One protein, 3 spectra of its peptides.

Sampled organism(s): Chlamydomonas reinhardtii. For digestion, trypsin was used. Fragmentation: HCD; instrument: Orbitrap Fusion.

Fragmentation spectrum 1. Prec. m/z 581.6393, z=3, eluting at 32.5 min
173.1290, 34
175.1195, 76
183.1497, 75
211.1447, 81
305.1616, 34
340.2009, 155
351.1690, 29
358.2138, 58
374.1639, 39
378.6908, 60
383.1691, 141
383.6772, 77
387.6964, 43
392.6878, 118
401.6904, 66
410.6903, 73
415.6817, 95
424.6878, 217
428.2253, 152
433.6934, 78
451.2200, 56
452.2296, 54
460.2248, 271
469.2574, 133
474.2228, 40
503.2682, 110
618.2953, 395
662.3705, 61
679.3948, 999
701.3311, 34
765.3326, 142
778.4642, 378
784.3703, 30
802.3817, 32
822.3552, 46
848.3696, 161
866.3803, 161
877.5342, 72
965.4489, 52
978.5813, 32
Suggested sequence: (tmt)-ASDDM(ox)TVVPLFFR, probability 0.99
Ion assignments:
y1 175.1195
int. PL-CO 183.1497
int. PL 211.1447
y2-NH3 305.1616
y5^2+ 340.2009
int. PLF 358.2138
y3-NH3 452.2296
y3 469.2574
b3 503.2682
b4 618.2953
y5-NH3 662.3705
y5 679.3948
b5-CH4SO 701.3311
b5 765.3326
y6 778.4642
b6-CH4SO 802.3817
b6-H2O 848.3696
b6 866.3803
y7 877.5342
b7 965.4489
y8 978.5813

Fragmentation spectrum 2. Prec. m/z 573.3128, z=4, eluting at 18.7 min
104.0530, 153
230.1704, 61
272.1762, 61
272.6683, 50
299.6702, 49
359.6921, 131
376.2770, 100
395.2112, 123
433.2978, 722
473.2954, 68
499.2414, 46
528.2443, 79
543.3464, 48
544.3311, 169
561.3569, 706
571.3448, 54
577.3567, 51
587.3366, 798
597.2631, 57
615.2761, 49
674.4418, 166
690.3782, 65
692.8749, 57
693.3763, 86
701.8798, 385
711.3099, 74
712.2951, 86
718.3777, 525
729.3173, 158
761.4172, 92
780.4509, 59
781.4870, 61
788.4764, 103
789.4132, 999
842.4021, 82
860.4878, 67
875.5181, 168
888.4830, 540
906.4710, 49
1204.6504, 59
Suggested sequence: (tmt)-SGVNMAVPTGGSQSNIQGK(tmt), probability 0.99
Ion assignments:
imm(M) 104.0530
tag ion 230.1704
y3-NH3^2+ 272.6683
y1 376.2770
y2 433.2978
b3 473.2954
int. PTGGSQ 528.2443
y3-H2O 543.3464
y3-NH3 544.3311
y3 561.3569
b4 587.3366
y4 674.4418
a5 690.3782
y12-H2O^2+ 692.8749
y12-H2O^2+ M+1 693.3763
y12^2+ 701.8798
b5 718.3777
a6 761.4172
b6 789.4132
a7 860.4878
y6 875.5181
b7 888.4830
y10 1204.6504

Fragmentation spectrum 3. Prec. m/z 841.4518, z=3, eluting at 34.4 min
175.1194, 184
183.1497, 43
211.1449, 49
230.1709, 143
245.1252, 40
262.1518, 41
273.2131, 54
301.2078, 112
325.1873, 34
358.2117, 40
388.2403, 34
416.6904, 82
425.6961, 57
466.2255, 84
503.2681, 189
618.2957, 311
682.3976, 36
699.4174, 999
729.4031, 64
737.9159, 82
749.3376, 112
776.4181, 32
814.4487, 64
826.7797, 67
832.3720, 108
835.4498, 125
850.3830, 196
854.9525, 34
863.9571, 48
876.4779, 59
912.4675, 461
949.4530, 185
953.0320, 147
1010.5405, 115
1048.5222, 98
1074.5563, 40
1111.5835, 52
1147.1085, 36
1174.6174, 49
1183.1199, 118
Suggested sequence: (tmt)-ASDDMTVVPLFFRDPVQISR, probability 0.99
Ion assignments:
y1 175.1194
int. PL-CO 183.1497
int. PL 211.1449
tag ion 230.1709
y2-NH3 245.1252
y2 262.1518
a1 273.2131
b1 301.2078
int. PVQ 325.1873
y3-NH3 358.2117
b2 388.2403
b3 503.2681
b4 618.2957
y6-NH3 682.3976
y6 699.4174
y12-NH3^2+ 729.4031
y12^2+ 737.9159
b5 749.3376
y7 814.4487
b6-H2O 832.3720
prec-H2O^3+ 835.4498
b6 850.3830
b13^2+ 854.9525
b14^2+ 912.4675
b7 949.4530
y16^2+ 953.0320
b8 1048.5222
b17^2+ 1074.5563
b19^2+ 1174.6174

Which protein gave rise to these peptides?
Uncharacterized protein (CHLRE_02g077850v5, A0A2K3E0A7).

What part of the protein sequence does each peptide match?
ASDDMTVVPLFFR (634-646), ASDDMTVVPLFFRDPVQISR (634-653), SGVNMAVPTGGSQSNIQGK (712-730).

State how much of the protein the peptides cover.
Residues covered: 39; residues in the protein: 783; coverage: 5%.